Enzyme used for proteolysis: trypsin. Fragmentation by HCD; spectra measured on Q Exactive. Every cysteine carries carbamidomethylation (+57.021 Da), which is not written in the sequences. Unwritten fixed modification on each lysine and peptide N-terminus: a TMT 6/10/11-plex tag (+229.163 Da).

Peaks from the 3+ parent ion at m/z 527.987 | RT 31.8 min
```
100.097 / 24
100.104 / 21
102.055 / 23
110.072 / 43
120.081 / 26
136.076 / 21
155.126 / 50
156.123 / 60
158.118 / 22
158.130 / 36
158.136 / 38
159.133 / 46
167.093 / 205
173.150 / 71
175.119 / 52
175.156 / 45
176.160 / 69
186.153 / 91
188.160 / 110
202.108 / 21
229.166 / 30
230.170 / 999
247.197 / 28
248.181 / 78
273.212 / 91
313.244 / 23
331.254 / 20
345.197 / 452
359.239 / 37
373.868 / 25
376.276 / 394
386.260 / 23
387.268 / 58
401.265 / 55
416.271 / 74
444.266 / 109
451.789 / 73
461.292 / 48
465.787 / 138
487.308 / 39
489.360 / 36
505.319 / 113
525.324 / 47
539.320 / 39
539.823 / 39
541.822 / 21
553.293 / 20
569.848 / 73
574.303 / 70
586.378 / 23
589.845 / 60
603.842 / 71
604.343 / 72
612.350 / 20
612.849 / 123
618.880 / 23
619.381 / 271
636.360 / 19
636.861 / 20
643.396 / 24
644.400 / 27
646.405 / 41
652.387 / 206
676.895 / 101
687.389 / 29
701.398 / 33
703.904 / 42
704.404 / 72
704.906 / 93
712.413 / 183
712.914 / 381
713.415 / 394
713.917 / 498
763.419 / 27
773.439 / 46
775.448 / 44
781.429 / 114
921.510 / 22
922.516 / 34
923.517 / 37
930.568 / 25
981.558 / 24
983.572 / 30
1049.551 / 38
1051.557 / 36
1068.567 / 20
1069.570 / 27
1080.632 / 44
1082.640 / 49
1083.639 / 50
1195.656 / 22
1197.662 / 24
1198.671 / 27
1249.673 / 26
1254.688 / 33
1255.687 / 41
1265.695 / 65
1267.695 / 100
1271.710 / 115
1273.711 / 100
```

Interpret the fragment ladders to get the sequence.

Precursor m/z = 527.987, charge = 3+, neutral mass = 1580.939 Da.

Start at 19.018 (water plus a proton) and follow the y series from the C-terminus:
y1 376.276: +357.258 = K(+229.16)
y2 505.319: +129.043 = E
y3 652.387: +147.068 = F
y4 781.429: +129.042 = E
From the final y ion to the full peptide (MH+): 800.52 = a gap that this step does not resolve

b series read N-terminus first; origin at a proton (1.007):
b1 345.197: +344.190 = D with the terminal +229.16
b2 444.266: +99.069 = V
b4 930.568: +486.302 = maybe E + K(+229.16); order not shown
Subtract the last b ion from the whole peptide (MH+, less water): 633.37 = a gap that this step does not resolve

Between the cleavages of b 444.266 and y 781.429, by the precursor mass: 357.26 = K(+229.16)

The spectrum matches DVKEFEK, whose calculated mass is 1580.938 Da.

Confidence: 0.99
Matched peaks: E immonium = 102.06, F immonium = 120.08, cleaved tag = 230.17, b1 = 345.20, y1 = 376.28, b3++ = 401.27, a2 = 416.27, b2 = 444.27, b4++ = 465.79, y2-H2O = 487.31, y2 = 505.32, b5++ = 539.32, b5++ iso1 = 539.82, y5++ = 569.85, int. VKE = 586.38, b6++ = 603.84, b6++ iso1 = 604.34, y6++ = 619.38, y3 = 652.39, y4-H2O = 763.42, y4 = 781.43, b4 = 930.57